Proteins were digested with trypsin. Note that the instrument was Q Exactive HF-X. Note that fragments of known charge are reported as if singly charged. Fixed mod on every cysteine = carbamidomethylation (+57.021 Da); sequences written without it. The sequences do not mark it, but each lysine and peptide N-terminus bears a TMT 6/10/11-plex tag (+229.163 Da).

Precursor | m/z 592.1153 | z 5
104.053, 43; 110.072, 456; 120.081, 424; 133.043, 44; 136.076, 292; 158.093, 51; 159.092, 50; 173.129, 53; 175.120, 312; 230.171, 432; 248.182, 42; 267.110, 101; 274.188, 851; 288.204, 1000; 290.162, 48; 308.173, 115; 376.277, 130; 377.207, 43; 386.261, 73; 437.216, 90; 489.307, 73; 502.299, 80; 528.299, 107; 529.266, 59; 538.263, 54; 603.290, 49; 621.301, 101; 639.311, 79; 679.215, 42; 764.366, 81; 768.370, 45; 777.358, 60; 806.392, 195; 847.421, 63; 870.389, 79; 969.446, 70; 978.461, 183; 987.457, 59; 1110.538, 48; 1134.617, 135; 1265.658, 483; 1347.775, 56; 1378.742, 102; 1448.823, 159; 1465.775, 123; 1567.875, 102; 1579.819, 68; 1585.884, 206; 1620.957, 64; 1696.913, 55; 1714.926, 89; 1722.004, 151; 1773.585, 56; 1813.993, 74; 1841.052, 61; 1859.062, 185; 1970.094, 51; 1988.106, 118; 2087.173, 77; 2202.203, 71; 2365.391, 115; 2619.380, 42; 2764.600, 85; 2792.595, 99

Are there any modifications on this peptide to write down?
Yes: oxidation on M1.

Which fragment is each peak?
175.120 (y1) | 274.188 (y2) | 1620.957 (y10) | 1722.004 (y11) | 1859.062 (y12) | 1988.106 (y13) | 2087.173 (y14) | 2202.203 (y15) | 377.207 (b1) | 870.389 (b5) | 158.093 (y1-NH3) | 1841.052 (y12-H2O) | 1970.094 (y13-H2O) | 528.299 (b3-CH4SO) | 806.392 (b5-CH4SO) | 2619.380 (b17-CH4SO) | 104.053 (immonium M) | 110.072 (immonium H) | 136.076 (immonium Y) | 230.171 (intact tag)

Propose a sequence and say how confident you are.
M(+15.99)TNYDVEHTIKKEMSGDVR
Certainty: 99%
Alternatives: none in contention

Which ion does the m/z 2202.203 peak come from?
The peak at m/z 2202.203 is the ion y15, which here means the last 15 residues (DVEHTIKKEMSGDVR), charge 1+.

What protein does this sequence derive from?
Annexin A6 (ANXA6, P08133), residues 569 to 587.

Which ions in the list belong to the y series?
y1, y2, y10, y11, y12, y13, y14 and y15.

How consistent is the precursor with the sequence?
Theory gives m/z 592.1153; the error is then 0.0 ppm.